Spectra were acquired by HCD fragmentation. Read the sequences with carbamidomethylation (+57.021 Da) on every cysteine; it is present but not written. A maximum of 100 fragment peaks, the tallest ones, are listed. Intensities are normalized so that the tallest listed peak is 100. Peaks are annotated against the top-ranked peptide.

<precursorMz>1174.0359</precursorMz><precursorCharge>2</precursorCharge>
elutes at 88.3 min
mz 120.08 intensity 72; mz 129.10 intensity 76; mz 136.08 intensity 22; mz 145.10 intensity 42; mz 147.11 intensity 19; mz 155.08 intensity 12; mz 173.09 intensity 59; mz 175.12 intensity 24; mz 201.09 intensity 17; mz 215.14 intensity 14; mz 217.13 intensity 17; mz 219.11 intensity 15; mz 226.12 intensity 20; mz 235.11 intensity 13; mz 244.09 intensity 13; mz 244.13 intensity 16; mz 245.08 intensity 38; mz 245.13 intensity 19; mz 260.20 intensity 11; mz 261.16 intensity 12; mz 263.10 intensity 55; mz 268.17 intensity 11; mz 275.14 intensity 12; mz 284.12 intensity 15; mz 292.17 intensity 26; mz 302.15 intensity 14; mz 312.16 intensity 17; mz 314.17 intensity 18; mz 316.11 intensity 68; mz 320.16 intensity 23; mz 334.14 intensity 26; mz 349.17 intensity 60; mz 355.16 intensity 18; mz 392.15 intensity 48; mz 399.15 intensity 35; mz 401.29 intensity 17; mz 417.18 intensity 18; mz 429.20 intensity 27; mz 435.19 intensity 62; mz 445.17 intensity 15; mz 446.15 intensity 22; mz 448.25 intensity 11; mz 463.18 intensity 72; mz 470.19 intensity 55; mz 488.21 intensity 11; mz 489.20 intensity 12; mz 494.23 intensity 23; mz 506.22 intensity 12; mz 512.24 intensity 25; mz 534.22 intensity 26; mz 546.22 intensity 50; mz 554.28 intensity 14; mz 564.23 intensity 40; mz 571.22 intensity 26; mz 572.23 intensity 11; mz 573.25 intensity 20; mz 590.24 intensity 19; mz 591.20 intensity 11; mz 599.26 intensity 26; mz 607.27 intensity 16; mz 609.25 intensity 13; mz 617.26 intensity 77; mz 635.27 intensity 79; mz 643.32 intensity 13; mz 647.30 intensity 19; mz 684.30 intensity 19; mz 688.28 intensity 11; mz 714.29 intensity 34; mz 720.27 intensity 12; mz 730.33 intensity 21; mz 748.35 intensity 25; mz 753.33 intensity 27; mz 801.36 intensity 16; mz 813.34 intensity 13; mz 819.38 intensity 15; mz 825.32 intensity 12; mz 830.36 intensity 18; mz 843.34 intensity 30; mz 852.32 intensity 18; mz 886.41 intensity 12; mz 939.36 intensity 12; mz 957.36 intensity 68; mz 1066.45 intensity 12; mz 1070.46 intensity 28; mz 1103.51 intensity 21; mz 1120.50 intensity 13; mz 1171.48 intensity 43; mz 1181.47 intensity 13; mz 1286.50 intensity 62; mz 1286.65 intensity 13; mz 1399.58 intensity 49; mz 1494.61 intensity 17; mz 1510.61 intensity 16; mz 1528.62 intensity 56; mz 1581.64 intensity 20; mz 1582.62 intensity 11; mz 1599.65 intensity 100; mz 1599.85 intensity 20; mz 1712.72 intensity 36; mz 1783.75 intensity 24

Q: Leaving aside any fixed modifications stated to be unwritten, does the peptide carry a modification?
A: No, none.

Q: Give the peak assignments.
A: 349.17 -> y_3; 512.24 -> y_4; 599.26 -> y_5; 714.29 -> y_6; 843.34 -> y_7; 1070.46 -> y_9; 173.09 -> b_2; 320.16 -> b_3; 435.19 -> b_4; 564.23 -> b_5; 635.27 -> b_6; 748.35 -> b_7; 494.23 -> y_4-H2O; 825.32 -> y_7-H2O; 155.08 -> b_2-H2O; 302.15 -> b_3-H2O; 417.18 -> b_4-H2O; 546.22 -> b_5-H2O; 617.26 -> b_6-H2O; 730.33 -> b_7-H2O; 145.10 -> a_2; 292.17 -> a_3; 607.27 -> a_6; 314.17 -> internal EAI; 316.11 -> internal DEA; 334.14 -> internal AFD; 392.15 -> internal FDE; 429.20 -> internal DEAI; 446.15 -> internal NEDS; 463.18 -> internal AFDE; 120.08 -> F immonium; 136.08 -> Y immonium

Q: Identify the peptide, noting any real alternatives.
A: TAFDEAIAELDTLNEDSYKDS, probability 90%